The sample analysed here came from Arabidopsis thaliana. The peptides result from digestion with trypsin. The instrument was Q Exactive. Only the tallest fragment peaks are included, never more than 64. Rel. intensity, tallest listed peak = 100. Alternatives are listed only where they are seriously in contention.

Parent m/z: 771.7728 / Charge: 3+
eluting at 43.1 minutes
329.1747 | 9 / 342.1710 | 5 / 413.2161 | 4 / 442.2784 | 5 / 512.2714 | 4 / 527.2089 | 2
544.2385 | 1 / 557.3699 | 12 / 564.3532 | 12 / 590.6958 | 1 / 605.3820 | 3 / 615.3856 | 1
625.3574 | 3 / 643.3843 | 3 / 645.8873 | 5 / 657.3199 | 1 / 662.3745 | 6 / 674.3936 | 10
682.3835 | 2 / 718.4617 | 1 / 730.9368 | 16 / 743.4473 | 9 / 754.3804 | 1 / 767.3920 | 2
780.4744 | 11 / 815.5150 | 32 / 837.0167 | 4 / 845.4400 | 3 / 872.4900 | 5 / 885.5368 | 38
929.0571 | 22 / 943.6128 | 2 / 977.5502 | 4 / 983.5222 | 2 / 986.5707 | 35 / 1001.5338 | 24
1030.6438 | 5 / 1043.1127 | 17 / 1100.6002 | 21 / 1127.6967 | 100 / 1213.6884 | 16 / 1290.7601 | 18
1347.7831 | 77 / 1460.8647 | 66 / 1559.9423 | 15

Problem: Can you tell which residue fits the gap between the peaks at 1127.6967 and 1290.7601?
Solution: The interval measures 163.0634 and matches tyrosine (Y), residue mass 163.0633.

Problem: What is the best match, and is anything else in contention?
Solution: NNLDSPLVLGYPSKPIGLFIR
Confidence in the match: almost certain

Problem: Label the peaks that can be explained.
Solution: 527.21 (b5-NH3); 544.24 (b5); 564.35 (y10^2+); 605.38 (y5); 643.38 (PLVLGY internal); 645.89 (y11^2+); 674.39 (y12^2+); 718.46 (y6); 730.94 (y13^2+); 754.38 (b7); 780.47 (y14^2+); 815.52 (y7); 837.02 (y15^2+); 885.54 (y16^2+); 929.06 (y17^2+); 943.61 (y8); 986.57 (y18^2+); 1030.64 (y9); 1043.11 (y19^2+); 1127.70 (y10); 1290.76 (y11); 1347.78 (y12); 1460.86 (y13); 1559.94 (y14)